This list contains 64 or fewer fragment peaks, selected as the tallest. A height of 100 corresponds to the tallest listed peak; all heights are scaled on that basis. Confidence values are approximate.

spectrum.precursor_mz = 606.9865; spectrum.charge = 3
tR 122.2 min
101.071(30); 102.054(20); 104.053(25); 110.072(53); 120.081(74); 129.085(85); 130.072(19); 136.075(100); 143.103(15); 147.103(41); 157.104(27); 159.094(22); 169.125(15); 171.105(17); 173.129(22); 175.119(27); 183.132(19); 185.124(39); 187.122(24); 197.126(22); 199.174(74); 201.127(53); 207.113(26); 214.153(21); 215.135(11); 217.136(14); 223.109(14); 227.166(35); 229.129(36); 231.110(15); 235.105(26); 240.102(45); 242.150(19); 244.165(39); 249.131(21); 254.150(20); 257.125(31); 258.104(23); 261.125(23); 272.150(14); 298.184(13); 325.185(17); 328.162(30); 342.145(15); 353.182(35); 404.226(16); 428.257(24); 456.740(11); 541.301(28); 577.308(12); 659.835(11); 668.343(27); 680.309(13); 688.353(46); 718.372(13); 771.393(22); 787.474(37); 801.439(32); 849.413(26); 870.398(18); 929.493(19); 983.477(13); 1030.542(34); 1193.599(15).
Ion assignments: 175.119 y1 | 404.226 y3 | 688.353 y5 | 801.439 y6 | 929.493 y7 | 1030.542 y8 | 1193.599 y9 | 668.343 y11 2+ | 258.104 b2 | 456.740 y7-NH3 2+ | 659.835 y11-NH3 2+ | 240.102 b2-H2O | 353.182 b3-H2O | 771.393 b7-H2O | 102.054 a1 | 101.071 imm Q | 110.072 imm H | 120.081 imm F | 136.075 imm Y
Peptide: EQLIAAYTQLFHTQR
Confidence in the match: near certain, 99%
Molecular formula: C82H127N23O24
Calculated monoisotopic mass: 1817.9424 Da
Backbone bonds with an ion: 9 of 14
Residues whose order the peaks leave open: E1-Q2, F11-H12, T13-Q14

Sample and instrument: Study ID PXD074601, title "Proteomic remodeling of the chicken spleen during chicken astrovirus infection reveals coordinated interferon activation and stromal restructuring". Sample origin: Gallus gallus. Sample conditions: strain: specific-pathogen-free White Leghorn; material: spleen; time: 4 days post-infection. Digestion: trypsin. Spectra were acquired on Q Exactive.